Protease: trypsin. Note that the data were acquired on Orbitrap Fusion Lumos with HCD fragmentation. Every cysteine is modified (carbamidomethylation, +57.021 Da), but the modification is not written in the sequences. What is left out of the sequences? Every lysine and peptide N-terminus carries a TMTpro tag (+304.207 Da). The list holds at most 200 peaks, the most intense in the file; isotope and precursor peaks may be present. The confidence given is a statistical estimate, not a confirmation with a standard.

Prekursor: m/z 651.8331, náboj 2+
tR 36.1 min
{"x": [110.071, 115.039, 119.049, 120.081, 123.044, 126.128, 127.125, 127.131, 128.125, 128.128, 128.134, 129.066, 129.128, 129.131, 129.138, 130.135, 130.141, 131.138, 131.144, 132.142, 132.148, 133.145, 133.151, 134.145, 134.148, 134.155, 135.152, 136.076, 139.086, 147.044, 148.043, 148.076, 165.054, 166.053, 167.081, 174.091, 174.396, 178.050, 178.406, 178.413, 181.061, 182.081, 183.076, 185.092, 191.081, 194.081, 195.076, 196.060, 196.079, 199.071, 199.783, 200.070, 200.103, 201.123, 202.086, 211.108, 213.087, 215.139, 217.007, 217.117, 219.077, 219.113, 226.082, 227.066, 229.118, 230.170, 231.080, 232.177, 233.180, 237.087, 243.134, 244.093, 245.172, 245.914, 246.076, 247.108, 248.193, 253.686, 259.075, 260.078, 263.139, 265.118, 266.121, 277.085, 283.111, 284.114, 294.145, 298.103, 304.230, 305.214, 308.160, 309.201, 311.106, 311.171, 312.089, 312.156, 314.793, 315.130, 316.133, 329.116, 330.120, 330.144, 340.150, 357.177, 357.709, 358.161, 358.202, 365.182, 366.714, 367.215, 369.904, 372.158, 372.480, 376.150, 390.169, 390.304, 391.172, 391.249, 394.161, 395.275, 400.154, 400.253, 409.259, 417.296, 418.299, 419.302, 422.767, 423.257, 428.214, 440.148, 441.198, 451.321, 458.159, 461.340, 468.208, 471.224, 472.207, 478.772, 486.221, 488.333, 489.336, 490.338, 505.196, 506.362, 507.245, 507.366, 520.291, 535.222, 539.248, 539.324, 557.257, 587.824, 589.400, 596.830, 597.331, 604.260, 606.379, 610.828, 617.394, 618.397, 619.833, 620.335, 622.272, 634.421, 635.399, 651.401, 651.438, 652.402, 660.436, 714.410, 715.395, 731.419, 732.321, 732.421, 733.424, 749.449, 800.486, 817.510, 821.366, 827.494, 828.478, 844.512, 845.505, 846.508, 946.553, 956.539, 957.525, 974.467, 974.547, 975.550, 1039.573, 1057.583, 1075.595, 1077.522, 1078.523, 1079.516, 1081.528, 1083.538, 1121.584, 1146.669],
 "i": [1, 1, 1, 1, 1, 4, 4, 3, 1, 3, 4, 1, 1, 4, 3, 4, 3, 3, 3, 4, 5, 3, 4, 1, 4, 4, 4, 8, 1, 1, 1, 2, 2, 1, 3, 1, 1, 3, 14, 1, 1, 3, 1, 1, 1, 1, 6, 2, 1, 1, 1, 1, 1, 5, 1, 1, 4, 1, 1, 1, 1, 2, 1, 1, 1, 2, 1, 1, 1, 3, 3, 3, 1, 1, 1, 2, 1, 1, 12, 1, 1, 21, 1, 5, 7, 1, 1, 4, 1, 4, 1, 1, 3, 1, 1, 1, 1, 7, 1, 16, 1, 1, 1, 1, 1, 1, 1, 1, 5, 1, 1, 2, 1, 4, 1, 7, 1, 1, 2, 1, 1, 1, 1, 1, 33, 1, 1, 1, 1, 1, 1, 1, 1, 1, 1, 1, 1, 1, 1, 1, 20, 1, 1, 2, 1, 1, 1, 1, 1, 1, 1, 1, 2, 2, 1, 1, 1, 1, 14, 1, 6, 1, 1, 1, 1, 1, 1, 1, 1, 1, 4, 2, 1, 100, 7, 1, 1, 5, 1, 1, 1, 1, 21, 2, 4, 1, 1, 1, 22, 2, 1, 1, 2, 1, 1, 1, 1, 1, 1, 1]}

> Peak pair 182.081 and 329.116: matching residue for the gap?
gap=147.035; residue=methionine (M) with oxidation; residue mass=147.035

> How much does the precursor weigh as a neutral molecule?
The value is 1301.652 Da, the product of (m/z − 1.00728) and 2.

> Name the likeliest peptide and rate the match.
IAQDLEM(ox)Y [99%]

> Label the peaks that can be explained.
reporter ion 126.128, reporter ion 127.125, reporter ion 127.131, reporter ion 128.125, reporter ion 128.128, reporter ion 128.134, reporter ion 129.128, reporter ion 129.131, reporter ion 129.138, reporter ion 130.135, reporter ion 130.141, reporter ion 131.138, reporter ion 131.144, reporter ion 132.142, reporter ion 132.148, reporter ion 133.145, reporter ion 133.151, reporter ion 134.145, reporter ion 134.148, reporter ion 134.155, reporter ion 135.152, imm(Y) 136.076, y1 182.081, int. AQ 200.103, int. DL-28 201.123, int. LE-28 215.139, int. DL 229.118, int. LE 243.134, int. QD 244.093, int. EM(ox)-18 259.075, int. EM(ox)-18+i 260.078, y2-64 265.118, y2-64+i 266.121, int. EM(ox) 277.085, tag ion 305.214, y2-18 311.106, int. AQD 315.130, int. AQD+i 316.133, y2 329.116, y2+i 330.120, int. DLE-18 340.150, int. QDL 357.177, int. DLE 358.161, int. LEM(ox)-18 372.158, int. LEM(ox) 390.169, a1 390.304, int. LEM(ox)+i 391.172, y3-64 394.161, b1 418.299, b1+i 419.302, int. AQDL 428.214, y3-18 440.148, y3 458.159, a2 461.340, int. QDLE 486.221, b2 489.336, b2+i 490.338, int. DLEM(ox) 505.196, y4-64 507.245, a3 589.400, b3 617.394, b3+i 618.397, precursor-64^2 619.833, precursor-64^2+i 620.335, y5-64 622.272, b4-18 714.410, b4-17 715.395, b4 732.421, b4+i 733.424, a5 817.510, y7-64 821.366, b5-18 827.494, b5-17 828.478, b5 845.505, b5+i 846.508, a6 946.553, b6-18 956.539, b6-17 957.525, b6 974.547, b6+i 975.550, b7-64 1057.583, b7 1121.584